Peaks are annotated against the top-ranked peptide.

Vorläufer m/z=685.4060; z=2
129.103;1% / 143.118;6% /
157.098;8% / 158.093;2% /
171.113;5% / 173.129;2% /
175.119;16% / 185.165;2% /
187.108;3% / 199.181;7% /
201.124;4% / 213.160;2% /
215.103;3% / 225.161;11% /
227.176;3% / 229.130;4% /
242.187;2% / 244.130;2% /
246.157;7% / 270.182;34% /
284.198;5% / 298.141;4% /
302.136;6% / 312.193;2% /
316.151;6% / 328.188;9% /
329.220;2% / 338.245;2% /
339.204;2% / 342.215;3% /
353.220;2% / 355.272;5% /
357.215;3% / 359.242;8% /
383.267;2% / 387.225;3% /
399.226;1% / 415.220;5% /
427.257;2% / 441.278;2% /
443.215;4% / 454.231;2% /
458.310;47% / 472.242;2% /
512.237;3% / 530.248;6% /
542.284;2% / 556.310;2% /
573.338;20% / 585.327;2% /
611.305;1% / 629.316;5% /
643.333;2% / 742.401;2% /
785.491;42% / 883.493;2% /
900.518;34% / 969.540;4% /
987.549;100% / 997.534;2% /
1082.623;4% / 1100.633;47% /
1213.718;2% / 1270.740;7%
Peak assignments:
- 175.119: y1
- 246.157: y2
- 359.242: y3
- 458.310: y4
- 573.338: y5
- 785.491: y7
- 900.518: y8
- 987.549: y9
- 1100.633: y10
- 1213.718: y11
- 1270.740: y12
- 157.098: b2
- 270.182: b3
- 383.267: b4
- 585.327: b6
- 158.093: y1-17
- 229.130: y2-17
- 342.215: y3-17
- 556.310: y5-17
- 883.493: y8-17
- 969.540: y9-18
- 1082.623: y10-18
- 129.103: a2
- 242.187: a3
- 355.272: a4
- 143.118: int. GI-28
- 171.113: int. GI
- 173.129: int. LS-28
- 185.165: int. VL-28
- 187.108: int. DV-28
- 199.181: int. IL-28
- 201.124: int. LS
- 213.160: int. VL
- 215.103: int. DV
- 227.176: int. IL
- 284.198: int. GIL
- 298.141: int. LSD-18
- 302.136: int. SDV
- 316.151: int. LSD
- 328.188: int. DVL
- 399.226: int. DVIA
- 415.220: int. LSDV
- 427.257: int. VLDV
- 443.215: int. DVLD
Likeliest peptide: VGILSDVLDVIAR (prob. 99%)
Calculated monoisotopic mass: 1368.7977 Da | Precursor mass error: -0.2 ppm | Matched intensity: 89% | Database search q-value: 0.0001 | Organism: Fusobacterium nucleatum | Measured neutral mass: 1368.797 Da

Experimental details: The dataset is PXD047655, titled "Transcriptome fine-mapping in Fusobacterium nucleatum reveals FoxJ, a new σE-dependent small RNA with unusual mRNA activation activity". Sample: Fusobacterium nucleatum subsp. nucleatum ATCC 23726. Experimental condition: strain: ATCC 23726; material: cells; genome: NZ_CP028109.1. The enzyme used for digestion was trypsin. The peptide ions were fragmented by HCD; the mass spectrometer was Orbitrap Fusion.